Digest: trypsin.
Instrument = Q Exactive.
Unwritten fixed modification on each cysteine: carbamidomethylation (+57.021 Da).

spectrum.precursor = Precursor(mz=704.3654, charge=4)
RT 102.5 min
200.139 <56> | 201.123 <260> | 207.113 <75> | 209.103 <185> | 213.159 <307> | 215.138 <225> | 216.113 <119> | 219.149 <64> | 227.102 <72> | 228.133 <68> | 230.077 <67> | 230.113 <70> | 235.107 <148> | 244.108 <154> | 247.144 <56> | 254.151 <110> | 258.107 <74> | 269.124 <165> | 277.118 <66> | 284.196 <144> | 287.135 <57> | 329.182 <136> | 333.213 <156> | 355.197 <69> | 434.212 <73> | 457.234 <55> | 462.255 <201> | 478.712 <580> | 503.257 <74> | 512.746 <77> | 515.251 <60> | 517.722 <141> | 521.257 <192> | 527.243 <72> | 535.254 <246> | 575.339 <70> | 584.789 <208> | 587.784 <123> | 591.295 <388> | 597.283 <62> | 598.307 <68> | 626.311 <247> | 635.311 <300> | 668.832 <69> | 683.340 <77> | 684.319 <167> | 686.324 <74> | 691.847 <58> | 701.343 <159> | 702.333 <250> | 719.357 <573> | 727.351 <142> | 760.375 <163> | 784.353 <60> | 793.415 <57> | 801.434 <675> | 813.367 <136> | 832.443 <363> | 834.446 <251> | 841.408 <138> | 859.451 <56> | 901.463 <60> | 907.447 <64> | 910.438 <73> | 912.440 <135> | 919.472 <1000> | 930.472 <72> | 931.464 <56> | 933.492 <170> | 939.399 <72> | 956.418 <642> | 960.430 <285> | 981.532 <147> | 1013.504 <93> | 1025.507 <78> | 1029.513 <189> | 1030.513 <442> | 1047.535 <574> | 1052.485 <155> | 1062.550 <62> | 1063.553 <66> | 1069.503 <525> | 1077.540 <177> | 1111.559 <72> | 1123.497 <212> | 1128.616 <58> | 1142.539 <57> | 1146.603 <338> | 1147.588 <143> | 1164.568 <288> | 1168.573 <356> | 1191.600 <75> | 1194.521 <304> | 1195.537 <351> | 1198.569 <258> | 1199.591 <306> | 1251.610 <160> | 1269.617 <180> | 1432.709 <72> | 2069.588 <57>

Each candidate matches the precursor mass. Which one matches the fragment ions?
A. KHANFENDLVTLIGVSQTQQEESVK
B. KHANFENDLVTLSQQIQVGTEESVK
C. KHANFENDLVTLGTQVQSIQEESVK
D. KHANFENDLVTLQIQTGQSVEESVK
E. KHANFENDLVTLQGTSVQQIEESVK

C, i.e. KHANFENDLVTLGTQVQSIQEESVK. The b and y ions that match come to 17 for A, 16 for B, 20 for C, 17 for D and 18 for E.

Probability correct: 0.99
Fragment annotation:
200.139 → internal-QV-28
201.123 → internal-VT
209.103 → internal-HA
213.159 → internal-LV
215.138 → internal-TL
228.133 → internal-QV
230.077 → internal-ND
230.113 → internal-TQ
258.107 → internal-QE
269.124 → internal-GTQ-18
277.118 → internal-FE
287.135 → internal-GTQ
329.182 → internal-TQV
333.213 → y3
434.212 → b4-17
462.255 → y4
478.712 → b8(2+)
535.254 → b9(2+)
584.789 → b10(2+)
591.295 → y5
598.307 → b5
626.311 → b11-18(2+)
635.311 → b11(2+)
683.340 → b12-17(2+)
691.847 → b12(2+)
701.343 → y6-18
702.333 → y6-17
719.357 → y6
727.351 → b6
832.443 → y7
901.463 → y8-18
919.472 → y8
939.399 → b8-17
956.418 → b8
1029.513 → y9-18
1030.513 → y9-17
1047.535 → y9
1052.485 → b9-17
1069.503 → b9
1146.603 → y10
1168.573 → b10
1251.610 → b11-18
1269.617 → b11
1432.709 → y13